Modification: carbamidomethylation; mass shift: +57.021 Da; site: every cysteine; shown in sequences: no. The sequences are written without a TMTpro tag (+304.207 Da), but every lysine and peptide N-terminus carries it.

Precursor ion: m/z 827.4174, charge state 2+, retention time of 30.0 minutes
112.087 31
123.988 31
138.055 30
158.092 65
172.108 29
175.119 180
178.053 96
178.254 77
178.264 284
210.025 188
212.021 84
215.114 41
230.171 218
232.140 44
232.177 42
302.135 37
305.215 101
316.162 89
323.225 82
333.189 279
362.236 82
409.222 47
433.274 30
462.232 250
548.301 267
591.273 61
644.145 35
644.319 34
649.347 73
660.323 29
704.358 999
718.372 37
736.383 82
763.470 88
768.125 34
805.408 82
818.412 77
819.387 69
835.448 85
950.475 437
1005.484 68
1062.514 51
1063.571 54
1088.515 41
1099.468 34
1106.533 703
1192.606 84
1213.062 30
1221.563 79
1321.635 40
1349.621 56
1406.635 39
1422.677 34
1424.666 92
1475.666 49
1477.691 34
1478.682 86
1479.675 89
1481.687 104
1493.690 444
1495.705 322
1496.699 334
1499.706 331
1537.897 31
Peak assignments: y1 +R (175.119), y2 +G (232.140), y3 +T (333.189), y4 +E (462.232), y5 +E (591.273), y6 +L (704.358), y7 +D (819.387), y9 +SV (1005.484), y10 +T (1106.533), y11 +D (1221.563), b1 +G (362.236), b2 +A (433.274), b3 +D (548.301), b4 +T (649.347), b5 +S (736.383), b6 +V (835.448), b7 +D (950.475), b9 +LE (1192.606), b10 +E (1321.635), y1-NH3 (158.092), y2-NH3 (215.114), y3-NH3 (316.162), y10-H2O (1088.515), b5-H2O (718.372), precursor-H2O++ (818.412), int(SVD) (302.135), immonium R-NH3 (112.087), cleaved tag (305.215)
Peptide call: GADTSVDLEETGR (confidence 0.99)
Modifications: only the fixed ones; Mass error: +1.5 ppm; Bonds covered: 12 of 12; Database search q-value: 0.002; Residues whose order the peaks leave open: none

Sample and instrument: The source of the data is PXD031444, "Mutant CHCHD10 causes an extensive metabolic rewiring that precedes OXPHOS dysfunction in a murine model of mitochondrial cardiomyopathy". Source species: Mus musculus. Conditions of this sample: material: heart. Proteins were cut into peptides with trypsin. Peptides were fragmented with HCD and the spectra were recorded on Orbitrap Fusion Lumos.